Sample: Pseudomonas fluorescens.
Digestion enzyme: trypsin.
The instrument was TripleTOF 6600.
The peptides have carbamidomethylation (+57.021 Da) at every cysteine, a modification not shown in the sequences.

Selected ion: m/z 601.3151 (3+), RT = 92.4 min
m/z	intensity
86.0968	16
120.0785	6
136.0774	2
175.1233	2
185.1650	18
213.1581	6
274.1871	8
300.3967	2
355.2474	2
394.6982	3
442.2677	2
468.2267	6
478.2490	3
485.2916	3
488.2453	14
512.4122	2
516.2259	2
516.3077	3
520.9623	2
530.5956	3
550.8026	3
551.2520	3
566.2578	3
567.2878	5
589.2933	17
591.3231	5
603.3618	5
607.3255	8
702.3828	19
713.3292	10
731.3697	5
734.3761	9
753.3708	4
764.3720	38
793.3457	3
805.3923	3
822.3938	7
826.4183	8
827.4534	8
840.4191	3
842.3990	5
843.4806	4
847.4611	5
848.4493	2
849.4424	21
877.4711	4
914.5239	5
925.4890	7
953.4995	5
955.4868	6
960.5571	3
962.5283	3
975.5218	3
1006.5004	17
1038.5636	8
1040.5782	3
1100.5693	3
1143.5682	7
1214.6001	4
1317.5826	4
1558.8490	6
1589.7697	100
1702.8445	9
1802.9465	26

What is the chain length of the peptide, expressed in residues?
Peptide length = 15 residues.

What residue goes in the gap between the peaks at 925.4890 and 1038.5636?
The gap comes to 113.0746. The residue that fits is leucine or isoleucine (L/I), residue mass 113.0841.

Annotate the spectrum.
274.1871 → y2 +VR
764.3720 → y6
877.4711 → y7 +L
1006.5004 → y8 +E
1143.5682 → y9 +H
1214.6001 → y10 +A
1589.7697 → y13 +FVE
530.5956 → y13^3+
1702.8445 → y14 +L
213.1581 → b2 +VL
925.4890 → b8
1038.5636 → b9 +L
805.3923 → b14-H2O^2+
185.1650 → a2
86.0968 → immonium L/I
120.0785 → immonium F

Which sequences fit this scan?
VLFVEAHELPMFDVR (99%)